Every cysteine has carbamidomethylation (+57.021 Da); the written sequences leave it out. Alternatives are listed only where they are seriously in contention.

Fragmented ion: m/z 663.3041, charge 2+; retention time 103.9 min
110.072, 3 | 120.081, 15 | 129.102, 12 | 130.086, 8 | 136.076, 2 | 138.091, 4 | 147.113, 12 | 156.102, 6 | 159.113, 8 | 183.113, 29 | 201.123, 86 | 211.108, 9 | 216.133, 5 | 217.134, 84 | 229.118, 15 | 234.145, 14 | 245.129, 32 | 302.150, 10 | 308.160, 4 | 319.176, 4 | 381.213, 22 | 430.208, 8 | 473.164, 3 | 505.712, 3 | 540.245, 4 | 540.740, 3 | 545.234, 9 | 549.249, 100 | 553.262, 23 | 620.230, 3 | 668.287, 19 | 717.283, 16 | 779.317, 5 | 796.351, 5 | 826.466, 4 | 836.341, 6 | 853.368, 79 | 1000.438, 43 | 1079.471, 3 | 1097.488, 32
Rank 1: EVPFGQDGDFSK
Confidence: 0.99
PTMs: none
Molecular formula: C59H84N14O21
Intensity explained: 89%
Backbone bonds with an ion: 9 of 11
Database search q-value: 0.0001
From protein: Methionine--tRNA ligase (metG, P56127)
Order taken from the database: E1-V2, G8-D9
Ions assigned: y1 147.113, y2 234.145, y3 381.213, y5 553.262, y6 668.287, y7 796.351, y8 853.368, y9 1000.438, y10 1097.488, y10++ 549.249, b2 229.118, y1-H2O 129.102, y1-NH3 130.086, y2-H2O 216.133, y7-NH3 779.317, y8-NH3 836.341, y10-H2O 1079.471, y10-H2O++ 540.245, y10-NH3++ 540.740, b2-H2O 211.108, b3-H2O 308.160, a2 201.123, internal PF-CO 217.134, internal PF 245.129, internal PFG 302.150, internal PFGQ 430.208, internal PFGQD 545.234, imm F 120.081

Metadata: Experimental condition: organism: Helicobacter pylori. Peptides were generated by digestion with trypsin.